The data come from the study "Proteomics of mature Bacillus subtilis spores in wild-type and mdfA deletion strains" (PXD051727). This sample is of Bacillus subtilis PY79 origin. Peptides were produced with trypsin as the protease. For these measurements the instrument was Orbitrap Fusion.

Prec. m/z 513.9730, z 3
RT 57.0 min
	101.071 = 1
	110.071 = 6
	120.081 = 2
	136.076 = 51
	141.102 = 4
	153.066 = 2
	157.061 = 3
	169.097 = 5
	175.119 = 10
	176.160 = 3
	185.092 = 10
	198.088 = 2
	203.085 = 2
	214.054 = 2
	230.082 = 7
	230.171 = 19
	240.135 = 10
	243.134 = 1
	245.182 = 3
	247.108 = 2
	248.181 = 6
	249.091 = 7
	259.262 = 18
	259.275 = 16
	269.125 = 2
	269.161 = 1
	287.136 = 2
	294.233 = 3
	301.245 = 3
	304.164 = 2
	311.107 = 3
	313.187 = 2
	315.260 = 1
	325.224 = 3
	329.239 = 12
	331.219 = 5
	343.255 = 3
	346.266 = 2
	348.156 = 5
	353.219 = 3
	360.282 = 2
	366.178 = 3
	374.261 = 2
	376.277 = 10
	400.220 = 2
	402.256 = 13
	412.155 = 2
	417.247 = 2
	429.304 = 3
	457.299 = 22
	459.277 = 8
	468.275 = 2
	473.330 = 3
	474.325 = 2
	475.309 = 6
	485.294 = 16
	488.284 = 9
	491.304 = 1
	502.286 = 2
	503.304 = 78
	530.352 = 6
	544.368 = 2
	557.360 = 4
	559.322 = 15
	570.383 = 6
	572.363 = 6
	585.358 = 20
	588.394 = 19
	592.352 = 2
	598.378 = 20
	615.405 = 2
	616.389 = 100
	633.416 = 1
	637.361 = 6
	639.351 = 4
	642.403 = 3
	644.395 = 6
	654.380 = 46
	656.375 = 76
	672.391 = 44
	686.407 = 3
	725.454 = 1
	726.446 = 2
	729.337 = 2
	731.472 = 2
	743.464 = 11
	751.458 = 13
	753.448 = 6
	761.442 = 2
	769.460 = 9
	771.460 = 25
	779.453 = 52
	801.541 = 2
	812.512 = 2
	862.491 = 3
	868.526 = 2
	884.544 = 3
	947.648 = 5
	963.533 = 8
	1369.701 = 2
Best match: (tmt)-VQQSVIPAALER
Estimated probability: 99%
Chemical formula: C65[13C]4H119N18[15N]O20
Calculated monoisotopic mass: 1538.8983 Da
Precursor mass error: -0.8 ppm
Explained intensity: 38%
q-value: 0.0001
From protein: ATP-dependent RNA helicase DbpA (dbpA, P42305)
Taxon: Bacillus subtilis
Observed mass: 1538.897 Da
Fragment annotation: y1 at 175.119, y2 at 304.164, y3 at 417.247, y4 at 488.284, y5 at 559.322, y6 at 656.375, y7 at 769.460, y8 at 868.526, b1 at 329.239, b2 at 457.299, b3 at 585.358, b4 at 672.391, b5 at 771.460, b6 at 884.544, y2-NH3 at 287.136, y3-NH3 at 400.220, y6-NH3 at 639.351, b4-H2O at 654.380, b5-H2O at 753.448, a1 at 301.245, a2 at 429.304, a3 at 557.360, a4 at 644.395, a5 at 743.464, internal PAA at 240.135, internal IPAA at 353.219, imm. Q at 101.071, cleaved tag at 230.171